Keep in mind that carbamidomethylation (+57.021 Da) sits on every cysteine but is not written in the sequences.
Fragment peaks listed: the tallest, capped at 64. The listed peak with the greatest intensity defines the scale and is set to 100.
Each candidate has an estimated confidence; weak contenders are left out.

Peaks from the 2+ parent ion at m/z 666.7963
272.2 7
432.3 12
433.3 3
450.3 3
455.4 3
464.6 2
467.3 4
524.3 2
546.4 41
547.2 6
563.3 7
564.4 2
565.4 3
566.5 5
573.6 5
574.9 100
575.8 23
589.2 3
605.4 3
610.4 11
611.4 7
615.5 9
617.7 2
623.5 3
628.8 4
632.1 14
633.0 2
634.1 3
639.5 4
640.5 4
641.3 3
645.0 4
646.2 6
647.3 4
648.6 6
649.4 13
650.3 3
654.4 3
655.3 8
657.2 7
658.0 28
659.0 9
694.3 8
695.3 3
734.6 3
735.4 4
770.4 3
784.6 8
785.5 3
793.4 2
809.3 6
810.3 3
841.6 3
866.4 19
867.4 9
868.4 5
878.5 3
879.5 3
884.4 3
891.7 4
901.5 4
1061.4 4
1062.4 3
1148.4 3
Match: LAGPQGDMMCPR
Assignment confidence: 0.99
Molecular formula: C53H89N17O17S3; Calculated monoisotopic mass: 1331.5784 Da; Precursor error: -0.3 ppm; Intensity explained: 59%; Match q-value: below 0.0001; Observed mass: 1331.578 Da; Order not shown by the fragments: P4-Q5, P11-R12
Ion assignments: 272.2 is y2 | 432.3 is y3 | 563.3 is y4 | 694.3 is y5 | 809.3 is y6 | 866.4 is y7 | 546.4 is y9^2 | 1148.4 is y10 | 574.9 is y10^2 | 610.4 is y11^2 | 467.3 is b5 | 524.3 is b6 | 639.5 is b7 | 770.4 is b8 | 901.5 is b9 | 1061.4 is b10 | 450.3 is b5-NH3 | 884.4 is b9-NH3 | 658.0 is p-H2O^2 | 433.3 is y3+i | 564.4 is y4+i | 695.3 is y5+i | 810.3 is y6+i | 867.4 is y7+i | 1062.4 is b10+i

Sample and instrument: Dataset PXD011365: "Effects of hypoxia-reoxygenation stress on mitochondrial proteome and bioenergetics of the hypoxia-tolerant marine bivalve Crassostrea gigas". The analysed material came from Magallana gigas. Recorded for this sample: material: gill mitochondria; extract: phosphoprotein-enriched mitochondrial proteins. The peptides come from proteins digested with trypsin. MS2 resolution: low (0.5 m/z tolerance).